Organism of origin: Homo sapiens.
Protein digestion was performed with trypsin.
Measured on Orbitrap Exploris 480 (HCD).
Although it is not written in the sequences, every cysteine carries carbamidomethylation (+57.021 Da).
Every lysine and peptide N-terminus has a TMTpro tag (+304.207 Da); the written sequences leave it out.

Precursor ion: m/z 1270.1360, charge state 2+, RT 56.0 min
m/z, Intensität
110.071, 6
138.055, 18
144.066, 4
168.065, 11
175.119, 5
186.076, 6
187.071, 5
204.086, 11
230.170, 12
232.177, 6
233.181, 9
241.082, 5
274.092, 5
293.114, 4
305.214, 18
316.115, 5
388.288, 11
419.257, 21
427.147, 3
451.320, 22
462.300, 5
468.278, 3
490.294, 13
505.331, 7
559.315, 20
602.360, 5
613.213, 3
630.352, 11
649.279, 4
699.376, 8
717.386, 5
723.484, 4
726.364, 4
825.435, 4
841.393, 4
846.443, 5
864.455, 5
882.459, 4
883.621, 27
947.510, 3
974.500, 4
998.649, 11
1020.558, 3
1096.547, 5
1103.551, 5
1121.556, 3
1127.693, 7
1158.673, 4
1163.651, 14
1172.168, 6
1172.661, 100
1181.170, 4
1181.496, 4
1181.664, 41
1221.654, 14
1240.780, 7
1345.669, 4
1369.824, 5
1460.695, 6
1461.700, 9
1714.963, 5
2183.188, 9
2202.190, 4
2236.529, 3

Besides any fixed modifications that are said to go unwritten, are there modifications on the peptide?
Yes. To report: phosphorylation on S3 and phosphorylation on S5.

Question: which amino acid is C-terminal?
Lysine (K)

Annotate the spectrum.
{"tag ion": 305.214, "b1": 419.257, "y1": 451.320, "a2": 462.300, "b2": 490.294, "b3-98": 559.315, "b4-98": 630.352, "y2": 883.621, "y3": 998.649, "y4": 1127.693, "y5": 1240.780, "y6": 1369.824}

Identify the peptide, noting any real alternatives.
NAS[Phospho]AS[Phospho]FQELEDKK [confident]

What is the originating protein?
DnaJ homolog subfamily C member 2 (DNAJC2, Q99543), residues 45 to 57.